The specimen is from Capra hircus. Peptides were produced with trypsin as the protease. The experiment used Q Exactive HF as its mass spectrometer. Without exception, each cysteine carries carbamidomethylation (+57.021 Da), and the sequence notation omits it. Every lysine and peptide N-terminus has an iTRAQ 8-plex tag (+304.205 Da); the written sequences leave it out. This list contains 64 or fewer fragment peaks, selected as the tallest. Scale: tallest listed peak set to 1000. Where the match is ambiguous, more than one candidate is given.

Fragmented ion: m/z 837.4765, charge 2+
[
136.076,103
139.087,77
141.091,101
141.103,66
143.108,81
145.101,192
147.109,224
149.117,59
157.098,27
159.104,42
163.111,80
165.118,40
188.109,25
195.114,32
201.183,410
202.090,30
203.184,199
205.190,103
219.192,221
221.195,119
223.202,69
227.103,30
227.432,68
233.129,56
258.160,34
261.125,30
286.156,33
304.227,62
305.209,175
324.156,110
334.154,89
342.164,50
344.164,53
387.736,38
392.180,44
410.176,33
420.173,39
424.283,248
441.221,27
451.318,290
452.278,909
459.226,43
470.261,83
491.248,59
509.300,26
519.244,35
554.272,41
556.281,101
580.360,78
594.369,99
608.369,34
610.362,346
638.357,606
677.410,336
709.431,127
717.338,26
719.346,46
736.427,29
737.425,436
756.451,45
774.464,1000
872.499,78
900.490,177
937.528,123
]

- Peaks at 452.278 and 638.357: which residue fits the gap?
  The distance between the peaks is 186.079, which fits the residue mass of tryptophan (W), 186.079.

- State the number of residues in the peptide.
  Residue count: 8.

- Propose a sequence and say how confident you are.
  FWVYPPEK [high]

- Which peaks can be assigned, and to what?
  451.318  y1
580.360  y2
677.410  y3
774.464  y4
387.736  y4^2
937.528  y5
452.278  b1
638.357  b2
737.425  b3
900.490  b4
756.451  y4-H2O
424.283  a1
610.362  a2
709.431  a3
872.499  a4
195.114  int PP
227.103  int PE
233.129  int YP-CO
258.160  int WV-CO
261.125  int YP
286.156  int WV
324.156  int PPE
136.076  imm Y
305.209  tag ion

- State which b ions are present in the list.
  b1, b2, b3 and b4.

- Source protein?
  Hemopexin (A0A8C2RCD5), residues 118 to 125 (shared; other genes: 2).